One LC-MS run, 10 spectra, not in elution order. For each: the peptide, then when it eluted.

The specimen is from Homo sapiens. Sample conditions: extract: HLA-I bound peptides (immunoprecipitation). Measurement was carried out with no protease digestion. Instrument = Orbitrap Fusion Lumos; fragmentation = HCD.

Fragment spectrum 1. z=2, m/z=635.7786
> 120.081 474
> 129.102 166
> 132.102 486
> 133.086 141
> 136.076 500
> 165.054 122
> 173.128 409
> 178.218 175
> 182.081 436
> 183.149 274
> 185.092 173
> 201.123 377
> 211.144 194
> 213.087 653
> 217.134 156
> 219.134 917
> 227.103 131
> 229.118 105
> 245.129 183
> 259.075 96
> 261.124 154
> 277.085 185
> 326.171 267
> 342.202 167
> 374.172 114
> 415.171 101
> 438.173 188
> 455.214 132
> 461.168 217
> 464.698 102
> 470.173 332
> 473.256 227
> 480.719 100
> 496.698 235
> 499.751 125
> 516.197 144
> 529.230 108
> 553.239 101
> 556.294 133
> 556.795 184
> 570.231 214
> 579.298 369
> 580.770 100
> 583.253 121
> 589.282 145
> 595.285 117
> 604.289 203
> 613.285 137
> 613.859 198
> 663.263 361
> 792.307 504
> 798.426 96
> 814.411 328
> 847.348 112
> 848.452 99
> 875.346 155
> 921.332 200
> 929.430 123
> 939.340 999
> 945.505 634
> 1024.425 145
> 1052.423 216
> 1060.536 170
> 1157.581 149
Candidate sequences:
1) FPESSDEM[Oxidation]LSL - 99%
Fragment annotation: {"132.102": "y1", "219.134": "y2", "245.129": "b2", "374.172": "b3", "663.263": "b6", "792.307": "b7", "939.340": "b8", "1052.423": "b9", "201.123": "y2-H2O", "875.346": "b8-CH4SO", "921.332": "b8-H2O", "217.134": "a2", "1024.425": "a9", "516.197": "internal PESSD", "120.081": "immonium F"}
RT: 70.0 min

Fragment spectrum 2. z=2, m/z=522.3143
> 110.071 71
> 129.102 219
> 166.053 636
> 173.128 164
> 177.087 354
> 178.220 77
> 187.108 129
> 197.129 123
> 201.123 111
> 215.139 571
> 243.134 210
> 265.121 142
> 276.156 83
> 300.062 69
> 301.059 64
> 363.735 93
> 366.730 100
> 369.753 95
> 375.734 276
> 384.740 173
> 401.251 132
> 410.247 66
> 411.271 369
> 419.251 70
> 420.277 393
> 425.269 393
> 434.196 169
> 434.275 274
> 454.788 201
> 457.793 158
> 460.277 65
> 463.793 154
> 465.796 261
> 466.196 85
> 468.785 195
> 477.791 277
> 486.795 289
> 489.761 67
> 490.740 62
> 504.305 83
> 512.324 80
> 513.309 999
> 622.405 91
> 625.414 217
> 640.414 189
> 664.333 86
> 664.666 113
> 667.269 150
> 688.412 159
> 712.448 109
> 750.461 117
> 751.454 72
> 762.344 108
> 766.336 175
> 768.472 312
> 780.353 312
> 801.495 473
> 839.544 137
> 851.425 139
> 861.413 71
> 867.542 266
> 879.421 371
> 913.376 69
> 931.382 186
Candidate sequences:
1) EIIRKQVSA - 99%
Fragment annotation: {"177.087": "y2", "276.156": "y3", "688.412": "y6", "801.495": "y7", "401.251": "y7^2", "457.793": "y8^2", "243.134": "b2", "512.324": "b4", "640.414": "b5", "768.472": "b6", "384.740": "b6^2", "867.542": "b7", "434.275": "b7^2", "477.791": "b8^2", "622.405": "b5-H2O", "750.461": "b6-H2O", "751.454": "b6-NH3", "375.734": "b6-H2O^2", "425.269": "b7-H2O^2", "468.785": "b8-H2O^2", "215.139": "a2", "839.544": "a7", "513.309": "p-H2O^2", "187.108": "internal VS"}
RT: 28.0 min

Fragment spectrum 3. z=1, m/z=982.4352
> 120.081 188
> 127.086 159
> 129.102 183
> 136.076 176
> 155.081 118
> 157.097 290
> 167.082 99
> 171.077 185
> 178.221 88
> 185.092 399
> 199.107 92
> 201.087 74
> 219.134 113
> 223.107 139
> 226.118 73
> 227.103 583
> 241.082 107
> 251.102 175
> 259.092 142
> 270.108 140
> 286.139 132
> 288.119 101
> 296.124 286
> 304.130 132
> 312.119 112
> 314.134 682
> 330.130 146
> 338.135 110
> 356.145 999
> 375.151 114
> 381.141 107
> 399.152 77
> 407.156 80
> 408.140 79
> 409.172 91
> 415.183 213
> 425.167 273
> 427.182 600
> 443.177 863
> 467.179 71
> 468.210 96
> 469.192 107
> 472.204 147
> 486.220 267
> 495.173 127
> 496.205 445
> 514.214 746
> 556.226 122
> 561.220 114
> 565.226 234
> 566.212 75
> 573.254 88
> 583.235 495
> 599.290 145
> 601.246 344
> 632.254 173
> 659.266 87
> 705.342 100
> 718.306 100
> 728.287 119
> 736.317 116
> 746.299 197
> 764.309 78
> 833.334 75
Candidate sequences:
1) SPEEASYSL - 99%
Fragment annotation: {"219.134": "y2", "185.092": "b2", "314.134": "b3", "443.177": "b4", "514.214": "b5", "601.246": "b6", "764.309": "b7", "425.167": "b4-H2O", "496.205": "b5-H2O", "583.235": "b6-H2O", "746.299": "b7-H2O", "833.334": "b8-H2O", "157.097": "a2", "286.139": "a3", "415.183": "a4", "486.220": "a5", "573.254": "a6", "736.317": "a7", "270.108": "internal EAS-H2O", "288.119": "internal EAS", "312.119": "internal EEA-H2O", "330.130": "internal EEA", "338.135": "internal SYS", "356.145": "internal PEE", "409.172": "internal ASYS", "427.182": "internal PEEA", "136.076": "immonium Y"}
RT: 53.2 min

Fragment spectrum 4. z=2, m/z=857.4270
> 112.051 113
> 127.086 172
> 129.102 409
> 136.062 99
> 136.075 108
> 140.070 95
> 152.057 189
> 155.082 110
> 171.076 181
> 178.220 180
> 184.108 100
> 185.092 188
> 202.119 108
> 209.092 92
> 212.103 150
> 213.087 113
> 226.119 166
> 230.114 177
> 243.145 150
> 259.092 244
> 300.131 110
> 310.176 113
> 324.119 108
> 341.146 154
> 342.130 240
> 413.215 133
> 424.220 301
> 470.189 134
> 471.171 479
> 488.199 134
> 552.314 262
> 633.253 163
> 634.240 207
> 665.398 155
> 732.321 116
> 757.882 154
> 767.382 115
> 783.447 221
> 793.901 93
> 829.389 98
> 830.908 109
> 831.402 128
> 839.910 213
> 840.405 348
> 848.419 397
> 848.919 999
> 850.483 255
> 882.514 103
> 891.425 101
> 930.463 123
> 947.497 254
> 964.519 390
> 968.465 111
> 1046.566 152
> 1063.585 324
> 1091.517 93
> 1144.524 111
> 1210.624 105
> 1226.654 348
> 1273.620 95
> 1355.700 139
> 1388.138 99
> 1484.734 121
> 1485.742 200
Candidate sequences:
1) QTEEYVNGQLKNKY - 99%
Fragment annotation: {"310.176": "y2", "424.220": "y3", "552.314": "y4", "665.398": "y5", "850.483": "y7", "964.519": "y8", "1063.585": "y9", "1226.654": "y10", "1355.700": "y11", "1484.734": "y12", "230.114": "b2", "488.199": "b4", "947.497": "y8-NH3", "1046.566": "y9-NH3", "212.103": "b2-H2O", "213.087": "b2-NH3", "341.146": "b3-H2O", "342.130": "b3-NH3", "470.189": "b4-H2O", "471.171": "b4-NH3", "633.253": "b5-H2O", "634.240": "b5-NH3", "732.321": "b6-H2O", "1144.524": "b10-H2O", "757.882": "b13-H2O^2", "202.119": "a2", "848.419": "p-H2O^2", "848.919": "p-NH3^2", "243.145": "internal KN", "259.092": "internal EE", "300.131": "internal NGQ", "413.215": "internal NGQL", "136.075": "immonium Y", "1485.742": "y12+i"}
RT: 39.5 min

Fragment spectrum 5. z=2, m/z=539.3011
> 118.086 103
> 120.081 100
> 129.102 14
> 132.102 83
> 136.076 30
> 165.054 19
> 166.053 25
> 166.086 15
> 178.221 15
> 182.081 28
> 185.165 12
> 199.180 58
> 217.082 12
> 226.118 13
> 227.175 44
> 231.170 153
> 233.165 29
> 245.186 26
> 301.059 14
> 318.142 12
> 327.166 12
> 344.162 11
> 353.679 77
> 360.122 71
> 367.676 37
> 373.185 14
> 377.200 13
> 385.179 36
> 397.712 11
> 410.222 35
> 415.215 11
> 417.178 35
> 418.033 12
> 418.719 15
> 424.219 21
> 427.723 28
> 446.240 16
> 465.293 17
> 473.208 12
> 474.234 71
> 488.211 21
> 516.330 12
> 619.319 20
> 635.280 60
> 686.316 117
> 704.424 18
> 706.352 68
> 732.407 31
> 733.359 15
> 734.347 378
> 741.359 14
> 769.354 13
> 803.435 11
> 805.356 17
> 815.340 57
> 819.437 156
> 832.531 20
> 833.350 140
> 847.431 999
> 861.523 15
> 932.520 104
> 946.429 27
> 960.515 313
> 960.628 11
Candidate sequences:
1) DTDRFVLLV - 99%
Fragment annotation: {"118.086": "y1", "231.170": "y2", "861.523": "y7", "217.082": "b2", "488.211": "b4", "635.280": "b5", "318.142": "b5^2", "734.347": "b6", "367.676": "b6^2", "847.431": "b7", "424.219": "b7^2", "960.515": "b8", "415.215": "b7-H2O^2", "706.352": "a6", "819.437": "a7", "932.520": "a8", "199.180": "internal LL-CO", "227.175": "internal LL", "373.185": "internal TDR", "516.330": "internal RFVL", "120.081": "immonium F"}
RT: 83.3 min

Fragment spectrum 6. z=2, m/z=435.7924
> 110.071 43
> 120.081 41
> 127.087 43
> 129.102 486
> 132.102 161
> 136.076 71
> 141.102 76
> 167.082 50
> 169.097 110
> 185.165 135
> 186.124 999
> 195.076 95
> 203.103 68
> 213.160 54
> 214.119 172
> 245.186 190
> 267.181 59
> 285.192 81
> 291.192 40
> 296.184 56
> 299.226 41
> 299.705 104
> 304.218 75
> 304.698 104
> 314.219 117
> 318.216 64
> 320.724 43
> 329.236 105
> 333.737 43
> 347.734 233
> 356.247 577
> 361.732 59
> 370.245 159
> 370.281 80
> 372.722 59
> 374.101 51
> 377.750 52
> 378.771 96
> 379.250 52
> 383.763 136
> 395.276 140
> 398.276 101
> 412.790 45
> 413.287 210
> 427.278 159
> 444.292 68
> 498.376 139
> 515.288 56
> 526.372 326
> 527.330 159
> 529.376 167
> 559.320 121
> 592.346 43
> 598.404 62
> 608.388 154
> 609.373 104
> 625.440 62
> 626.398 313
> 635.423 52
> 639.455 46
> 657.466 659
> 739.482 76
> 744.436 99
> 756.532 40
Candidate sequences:
1) NVKGKVIL - 99%
Fragment annotation: {"132.102": "y1", "245.186": "y2", "529.376": "y5", "657.466": "y6", "329.236": "y6^2", "756.532": "y7", "378.771": "y7^2", "214.119": "b2", "527.330": "b5", "626.398": "b6", "739.482": "b7", "370.245": "b7^2", "320.724": "y6-NH3^2", "608.388": "b6-H2O", "609.373": "b6-NH3", "304.698": "b6-H2O^2", "361.732": "b7-NH3^2", "186.124": "a2", "314.219": "a3", "598.404": "a6", "427.278": "p-NH3^2", "185.165": "internal VI-CO", "213.160": "internal VI", "285.192": "internal VKG", "398.276": "internal GKVI", "413.287": "internal VKGK"}
RT: 35.7 min

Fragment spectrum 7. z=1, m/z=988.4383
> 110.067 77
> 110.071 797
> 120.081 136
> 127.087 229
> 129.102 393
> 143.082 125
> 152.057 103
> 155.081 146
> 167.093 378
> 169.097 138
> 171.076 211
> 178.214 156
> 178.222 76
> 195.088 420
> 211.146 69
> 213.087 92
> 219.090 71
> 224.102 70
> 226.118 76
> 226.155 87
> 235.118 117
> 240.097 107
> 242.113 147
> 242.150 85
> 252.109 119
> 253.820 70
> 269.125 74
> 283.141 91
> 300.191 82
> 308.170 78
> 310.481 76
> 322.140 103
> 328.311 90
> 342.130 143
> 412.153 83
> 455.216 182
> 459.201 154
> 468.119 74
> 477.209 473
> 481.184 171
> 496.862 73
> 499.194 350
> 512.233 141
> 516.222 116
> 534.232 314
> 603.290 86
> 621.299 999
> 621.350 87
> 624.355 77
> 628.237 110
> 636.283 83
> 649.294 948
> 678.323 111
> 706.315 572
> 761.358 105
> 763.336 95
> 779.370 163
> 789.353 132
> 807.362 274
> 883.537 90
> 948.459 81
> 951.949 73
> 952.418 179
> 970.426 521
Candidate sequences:
1) [Gln->pyro-Glu]-QTELGHGTY - 99%
Fragment annotation: {"477.209": "y4", "534.232": "y5", "213.087": "b2", "342.130": "b3", "455.216": "b4", "512.233": "b5", "649.294": "b6", "706.315": "b7", "807.362": "b8", "322.140": "y3-H2O", "459.201": "y4-H2O", "516.222": "y5-H2O", "789.353": "b8-H2O", "621.299": "a6", "678.323": "a7", "779.370": "a8", "970.426": "p-H2O", "167.093": "internal GH-CO", "195.088": "internal GH", "252.109": "internal GHG", "308.170": "internal LGH", "110.071": "immonium H"}
RT: 48.5 min

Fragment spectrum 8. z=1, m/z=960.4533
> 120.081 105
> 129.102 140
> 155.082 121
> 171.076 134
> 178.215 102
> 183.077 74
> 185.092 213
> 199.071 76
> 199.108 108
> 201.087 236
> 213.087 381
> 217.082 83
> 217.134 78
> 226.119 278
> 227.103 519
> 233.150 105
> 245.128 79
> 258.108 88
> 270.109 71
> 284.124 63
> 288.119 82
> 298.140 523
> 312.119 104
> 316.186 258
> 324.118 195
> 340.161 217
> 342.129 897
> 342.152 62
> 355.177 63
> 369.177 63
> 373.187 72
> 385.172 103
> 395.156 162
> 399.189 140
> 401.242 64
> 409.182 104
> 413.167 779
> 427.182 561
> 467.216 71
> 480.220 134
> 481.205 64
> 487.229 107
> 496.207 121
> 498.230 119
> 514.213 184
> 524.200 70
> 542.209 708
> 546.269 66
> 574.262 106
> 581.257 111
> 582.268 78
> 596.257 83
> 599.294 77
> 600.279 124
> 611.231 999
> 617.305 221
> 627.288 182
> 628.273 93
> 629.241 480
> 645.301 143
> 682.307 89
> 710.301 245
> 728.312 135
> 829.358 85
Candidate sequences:
1) DPEAESVTL - 99%
Fragment annotation: {"233.150": "y2", "213.087": "b2", "342.129": "b3", "413.167": "b4", "542.209": "b5", "629.241": "b6", "728.312": "b7", "829.358": "b8", "401.242": "y4-H2O", "395.156": "b4-H2O", "524.200": "b5-H2O", "611.231": "b6-H2O", "710.301": "b7-H2O", "185.092": "a2", "385.172": "a4", "514.213": "a5", "183.077": "internal EA-H2O", "199.071": "internal ES-H2O", "199.108": "internal PE-CO", "201.087": "internal EA", "217.082": "internal ES", "227.103": "internal PE", "270.109": "internal AES-H2O", "288.119": "internal AES", "298.140": "internal PEA", "427.182": "internal PEAE"}
RT: 57.0 min

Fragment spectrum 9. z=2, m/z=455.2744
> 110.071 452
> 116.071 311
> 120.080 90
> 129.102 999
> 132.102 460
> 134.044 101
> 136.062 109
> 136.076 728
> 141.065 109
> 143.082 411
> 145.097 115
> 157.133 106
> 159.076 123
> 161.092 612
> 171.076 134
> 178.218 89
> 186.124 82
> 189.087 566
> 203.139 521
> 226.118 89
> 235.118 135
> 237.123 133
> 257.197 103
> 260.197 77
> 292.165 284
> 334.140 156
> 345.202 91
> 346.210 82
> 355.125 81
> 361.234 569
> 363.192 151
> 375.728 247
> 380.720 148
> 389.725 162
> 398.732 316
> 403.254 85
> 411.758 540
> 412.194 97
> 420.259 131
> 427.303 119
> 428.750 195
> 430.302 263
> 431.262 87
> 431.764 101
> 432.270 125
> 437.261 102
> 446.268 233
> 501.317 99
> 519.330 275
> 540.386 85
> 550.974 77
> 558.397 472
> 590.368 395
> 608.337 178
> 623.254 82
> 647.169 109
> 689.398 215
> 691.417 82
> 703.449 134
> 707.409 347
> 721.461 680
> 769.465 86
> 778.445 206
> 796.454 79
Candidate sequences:
1) STYKKVAL - 99%
Fragment annotation: {"132.102": "y1", "203.139": "y2", "430.302": "y4", "558.397": "y5", "721.461": "y6", "361.234": "y6^2", "411.758": "y7^2", "189.087": "b2", "608.337": "b5", "707.409": "b6", "778.445": "b7", "389.725": "b7^2", "171.076": "b2-H2O", "334.140": "b3-H2O", "689.398": "b6-H2O", "345.202": "b6-H2O^2", "380.720": "b7-H2O^2", "161.092": "a2", "446.268": "p-H2O^2", "257.197": "internal KK", "292.165": "internal YK", "420.259": "internal YKK", "427.303": "internal KKVA", "519.330": "internal YKKV", "136.076": "immonium Y"}
RT: 32.6 min

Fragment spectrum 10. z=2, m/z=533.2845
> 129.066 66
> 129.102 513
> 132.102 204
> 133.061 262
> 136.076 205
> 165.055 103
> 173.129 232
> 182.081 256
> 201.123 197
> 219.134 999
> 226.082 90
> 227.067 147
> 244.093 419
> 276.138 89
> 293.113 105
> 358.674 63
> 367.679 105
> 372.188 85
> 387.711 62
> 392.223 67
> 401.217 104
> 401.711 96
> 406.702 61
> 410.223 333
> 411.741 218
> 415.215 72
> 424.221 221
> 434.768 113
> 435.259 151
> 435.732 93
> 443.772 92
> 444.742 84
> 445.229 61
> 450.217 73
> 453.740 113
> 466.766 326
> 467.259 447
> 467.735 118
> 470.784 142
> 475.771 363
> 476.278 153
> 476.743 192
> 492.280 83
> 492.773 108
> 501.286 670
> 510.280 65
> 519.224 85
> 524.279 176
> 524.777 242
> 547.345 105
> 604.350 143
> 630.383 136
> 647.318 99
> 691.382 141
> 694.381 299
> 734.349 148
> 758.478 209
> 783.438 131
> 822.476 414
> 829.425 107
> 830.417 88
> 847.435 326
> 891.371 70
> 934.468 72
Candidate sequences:
1) DQKM[Oxidation]KSISL - 99%
Fragment annotation: {"132.102": "y1", "219.134": "y2", "547.345": "y5", "694.381": "y6", "822.476": "y7", "411.741": "y7^2", "475.771": "y8^2", "244.093": "b2", "372.188": "b3", "519.224": "b4", "647.318": "b5", "734.349": "b6", "367.679": "b6^2", "847.435": "b7", "424.221": "b7^2", "934.468": "b8", "467.735": "b8^2", "201.123": "y2-H2O", "630.383": "y6-CH4SO", "758.478": "y7-CH4SO", "443.772": "y8-CH4SO^2", "466.766": "y8-H2O^2", "467.259": "y8-NH3^2", "226.082": "b2-H2O", "227.067": "b2-NH3", "358.674": "b6-H2O^2", "783.438": "b7-CH4SO", "829.425": "b7-H2O", "415.215": "b7-H2O^2", "501.286": "p-CH4SO^2", "524.279": "p-H2O^2", "524.777": "p-NH3^2", "276.138": "internal KM[Oxidation]"}
RT: 37.4 min